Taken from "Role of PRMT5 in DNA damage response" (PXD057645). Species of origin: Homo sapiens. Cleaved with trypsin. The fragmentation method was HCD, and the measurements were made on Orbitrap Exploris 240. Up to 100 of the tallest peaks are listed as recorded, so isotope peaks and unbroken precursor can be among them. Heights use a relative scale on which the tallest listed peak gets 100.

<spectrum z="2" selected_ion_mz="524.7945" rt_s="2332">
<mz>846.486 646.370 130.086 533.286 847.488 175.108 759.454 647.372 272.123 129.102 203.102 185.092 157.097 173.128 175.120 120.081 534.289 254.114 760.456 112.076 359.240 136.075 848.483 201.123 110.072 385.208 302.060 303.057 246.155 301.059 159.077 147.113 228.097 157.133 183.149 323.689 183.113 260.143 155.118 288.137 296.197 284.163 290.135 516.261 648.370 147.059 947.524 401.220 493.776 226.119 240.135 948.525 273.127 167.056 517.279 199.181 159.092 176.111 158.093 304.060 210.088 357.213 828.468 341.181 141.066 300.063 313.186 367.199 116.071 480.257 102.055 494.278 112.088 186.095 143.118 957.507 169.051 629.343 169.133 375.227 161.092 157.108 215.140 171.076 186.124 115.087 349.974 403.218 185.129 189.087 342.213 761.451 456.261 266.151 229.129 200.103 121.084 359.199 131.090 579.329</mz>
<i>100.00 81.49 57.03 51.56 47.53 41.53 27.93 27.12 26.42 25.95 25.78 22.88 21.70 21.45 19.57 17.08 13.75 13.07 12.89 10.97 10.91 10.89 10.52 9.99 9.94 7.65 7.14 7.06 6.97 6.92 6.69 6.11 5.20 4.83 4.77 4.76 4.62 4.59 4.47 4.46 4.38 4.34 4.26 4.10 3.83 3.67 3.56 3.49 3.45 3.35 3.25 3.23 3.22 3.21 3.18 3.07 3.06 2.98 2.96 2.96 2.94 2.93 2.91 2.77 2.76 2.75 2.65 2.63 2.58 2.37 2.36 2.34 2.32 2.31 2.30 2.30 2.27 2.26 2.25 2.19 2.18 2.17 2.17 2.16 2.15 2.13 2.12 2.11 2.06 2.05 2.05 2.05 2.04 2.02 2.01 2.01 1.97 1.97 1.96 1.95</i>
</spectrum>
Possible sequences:
1) TTSILC[Propionamide]LAR [0.90]
Modifications: propionamide on C6; Elemental formula: C44H81N13O14S; Species: Homo sapiens; Observed mass: 1047.574 Da; Stretches of unproven order: none
Peak labels: 112.088: imm(R-NH3), 157.108: y(1)-H2O, 157.133: int. LA-CO, 158.093: y(1)-NH3, 161.092: int. TS-CO, 171.076: int. TS-H2O, 173.128: int. SI-CO, 175.108: a(2), 175.120: y(1), 176.111: a(2) isotope, 183.113: int. SI-H2O, 185.092: b(2)-H2O, 185.129: int. LA, 186.095: b(2)-H2O isotope, 189.087: int. TS, 201.123: int. SI, 203.102: b(2), 229.129: y(2)-NH3, 246.155: y(2), 260.143: int. LC[Propionamide]-CO, 272.123: b(3)-H2O, 273.127: b(3)-H2O isotope, 288.137: int. LC[Propionamide], 290.135: b(3), 323.689: y(5)^2+, 342.213: y(3)-NH3, 359.240: y(3), 385.208: b(4)-H2O, 401.220: int. ILC[Propionamide], 403.218: b(4), 516.261: y(4)-NH3, 533.286: y(4), 534.289: y(4) isotope, 629.343: y(5)-NH3, 646.370: y(5), 647.372: y(5) isotope, 648.370: y(5) 2nd isotope, 759.454: y(6), 760.456: y(6) isotope, 828.468: y(7)-H2O, 846.486: y(7), 847.488: y(7) isotope, 947.524: y(8), 948.525: y(8) isotope